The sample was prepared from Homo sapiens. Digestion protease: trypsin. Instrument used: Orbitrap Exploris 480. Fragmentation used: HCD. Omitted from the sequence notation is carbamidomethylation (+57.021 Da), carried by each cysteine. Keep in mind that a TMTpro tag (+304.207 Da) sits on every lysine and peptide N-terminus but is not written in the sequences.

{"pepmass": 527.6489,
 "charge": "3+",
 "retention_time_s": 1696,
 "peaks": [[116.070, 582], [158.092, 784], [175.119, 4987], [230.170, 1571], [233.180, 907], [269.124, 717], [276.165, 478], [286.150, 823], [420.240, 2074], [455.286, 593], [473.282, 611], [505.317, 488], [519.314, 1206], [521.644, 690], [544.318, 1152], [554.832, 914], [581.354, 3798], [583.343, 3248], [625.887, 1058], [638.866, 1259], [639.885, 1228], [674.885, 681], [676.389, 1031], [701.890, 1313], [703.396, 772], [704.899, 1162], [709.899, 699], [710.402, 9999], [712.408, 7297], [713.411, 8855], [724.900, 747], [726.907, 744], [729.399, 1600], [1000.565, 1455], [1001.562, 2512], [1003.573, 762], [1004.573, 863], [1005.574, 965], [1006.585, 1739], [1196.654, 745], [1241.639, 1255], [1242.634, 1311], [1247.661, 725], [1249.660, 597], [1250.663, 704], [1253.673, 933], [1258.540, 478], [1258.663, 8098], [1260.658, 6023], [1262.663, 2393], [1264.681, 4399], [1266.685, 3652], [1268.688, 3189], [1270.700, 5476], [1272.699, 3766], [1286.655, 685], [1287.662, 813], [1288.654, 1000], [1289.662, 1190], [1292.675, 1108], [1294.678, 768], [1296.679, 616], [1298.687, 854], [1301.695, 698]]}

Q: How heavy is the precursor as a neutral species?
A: Applying (m/z − 1.00728) × 3 yields 1579.925 Da.

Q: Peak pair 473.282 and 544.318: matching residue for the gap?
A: Measured gap 71.036 versus residue mass 71.037: a match to alanine (A).

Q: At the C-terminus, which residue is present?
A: Arginine, i.e. R.

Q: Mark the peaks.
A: y1-NH3 158.092; y1 175.119; y2-NH3 286.150; b1 420.240; b3²⁺ 455.286; y4 473.282; b4²⁺ 519.314; precursor-H2O³⁺ 521.644; y5 544.318; b5²⁺ 554.832; y8²⁺ 581.354; b6²⁺ 583.343; b7²⁺ 639.885; y7 729.399

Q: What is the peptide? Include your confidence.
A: {"DKGQAGLQR": "confident"}

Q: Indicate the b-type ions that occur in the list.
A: b1, b3, b4, b5, b6 and b7.

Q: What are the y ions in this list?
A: y1, y4, y5, y7 and y8.